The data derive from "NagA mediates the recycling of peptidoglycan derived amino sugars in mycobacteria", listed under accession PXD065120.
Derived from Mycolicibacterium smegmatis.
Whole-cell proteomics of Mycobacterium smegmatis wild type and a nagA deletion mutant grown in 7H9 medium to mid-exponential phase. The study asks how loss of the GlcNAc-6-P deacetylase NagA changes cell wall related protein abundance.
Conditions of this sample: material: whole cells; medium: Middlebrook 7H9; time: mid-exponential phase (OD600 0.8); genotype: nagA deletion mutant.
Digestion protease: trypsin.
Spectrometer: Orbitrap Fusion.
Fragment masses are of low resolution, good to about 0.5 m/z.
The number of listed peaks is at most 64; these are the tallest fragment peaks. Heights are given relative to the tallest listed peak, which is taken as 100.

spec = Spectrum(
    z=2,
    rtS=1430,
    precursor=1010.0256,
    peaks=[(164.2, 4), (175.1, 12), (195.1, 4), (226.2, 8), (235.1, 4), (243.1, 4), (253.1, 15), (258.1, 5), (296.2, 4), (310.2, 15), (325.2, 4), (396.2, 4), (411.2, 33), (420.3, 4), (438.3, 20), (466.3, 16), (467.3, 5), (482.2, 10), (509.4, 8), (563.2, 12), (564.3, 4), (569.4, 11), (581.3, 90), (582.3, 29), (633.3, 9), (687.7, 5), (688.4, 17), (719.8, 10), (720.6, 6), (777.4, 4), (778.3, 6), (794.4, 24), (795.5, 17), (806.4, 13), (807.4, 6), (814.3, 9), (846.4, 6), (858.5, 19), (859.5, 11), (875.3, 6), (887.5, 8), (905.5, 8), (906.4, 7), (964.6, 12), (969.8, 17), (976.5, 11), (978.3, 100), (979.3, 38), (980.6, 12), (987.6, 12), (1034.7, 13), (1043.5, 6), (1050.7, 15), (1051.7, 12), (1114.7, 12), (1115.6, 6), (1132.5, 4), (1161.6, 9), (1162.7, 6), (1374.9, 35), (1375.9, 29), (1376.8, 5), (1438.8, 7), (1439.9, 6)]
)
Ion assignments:
| m/z | ion |
|---|---|
| 175.1 | y1 |
| 633.3 | y5 |
| 858.5 | y7 |
| 1043.5 | y9 |
| 1114.7 | y10 |
| 1438.8 | y13 |
| 777.4 | y14²⁺ |
| 466.3 | b5 |
| 581.3 | b6 |
| 806.4 | b8 |
| 905.5 | b9 |
| 976.5 | b10 |
| 1161.6 | b12 |
| 563.2 | b6-H2O |
| 887.5 | b9-H2O |
| 438.3 | a5 |
| 778.3 | a8 |
| 467.3 | b5 isotope |
| 582.3 | b6 isotope |
| 807.4 | b8 isotope |
| 859.5 | y7 isotope |
| 1115.6 | y10 isotope |
| 1162.7 | b12 isotope |
| 1439.9 | y13 isotope |
Match: VATGHDPQVAGKPQPTLM[+15.9949]R 0.99
PTMs: oxidation on M18
Calculated mass: 2018.0367 Da
Explained intensity: 37%
Cleavages seen: 8 of 18
Residues whose order the peaks leave open: V1-H5, P7-Q8, G11-K12, P13-Q14, P15-M18